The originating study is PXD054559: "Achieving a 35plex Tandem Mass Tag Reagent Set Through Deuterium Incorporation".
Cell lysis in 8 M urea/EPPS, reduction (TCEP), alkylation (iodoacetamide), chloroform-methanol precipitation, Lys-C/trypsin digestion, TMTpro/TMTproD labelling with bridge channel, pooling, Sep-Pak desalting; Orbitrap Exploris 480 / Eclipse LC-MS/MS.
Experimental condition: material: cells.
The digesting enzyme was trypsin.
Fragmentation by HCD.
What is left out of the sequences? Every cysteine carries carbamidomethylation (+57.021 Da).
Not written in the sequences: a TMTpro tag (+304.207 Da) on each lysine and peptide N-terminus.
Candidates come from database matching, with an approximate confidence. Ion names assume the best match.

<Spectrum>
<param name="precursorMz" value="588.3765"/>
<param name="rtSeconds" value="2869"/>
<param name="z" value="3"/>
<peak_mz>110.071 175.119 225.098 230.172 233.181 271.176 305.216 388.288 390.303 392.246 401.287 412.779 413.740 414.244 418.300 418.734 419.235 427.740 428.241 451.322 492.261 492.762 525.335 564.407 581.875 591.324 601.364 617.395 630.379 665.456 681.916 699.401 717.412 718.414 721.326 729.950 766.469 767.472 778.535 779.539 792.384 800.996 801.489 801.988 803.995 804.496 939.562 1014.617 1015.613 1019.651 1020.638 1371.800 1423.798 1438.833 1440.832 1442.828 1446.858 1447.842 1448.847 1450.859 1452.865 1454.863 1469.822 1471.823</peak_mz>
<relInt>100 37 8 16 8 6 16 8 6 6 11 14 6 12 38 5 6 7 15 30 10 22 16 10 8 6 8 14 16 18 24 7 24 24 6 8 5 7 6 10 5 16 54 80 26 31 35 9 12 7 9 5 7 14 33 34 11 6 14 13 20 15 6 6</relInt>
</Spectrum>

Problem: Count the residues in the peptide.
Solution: A total of 10 residues.

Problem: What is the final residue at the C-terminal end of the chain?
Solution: Residue: arginine (R).

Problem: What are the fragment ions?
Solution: 175.119 = y1 +R, 401.287 = y3 +II, 601.364 = y5 +AE, 939.562 = y8 +PQI, 392.246 = b1 +S, 412.779 = b2^2 +K, 525.335 = b4^2 +PQ, 581.875 = b5^2 +I, 617.395 = b6^2 +A, 681.916 = b7^2 +E, 271.176 = y2-17, 729.950 = b8-17^2, 305.216 = cleaved tag

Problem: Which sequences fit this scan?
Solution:
* SKPQIAEIIR (99%)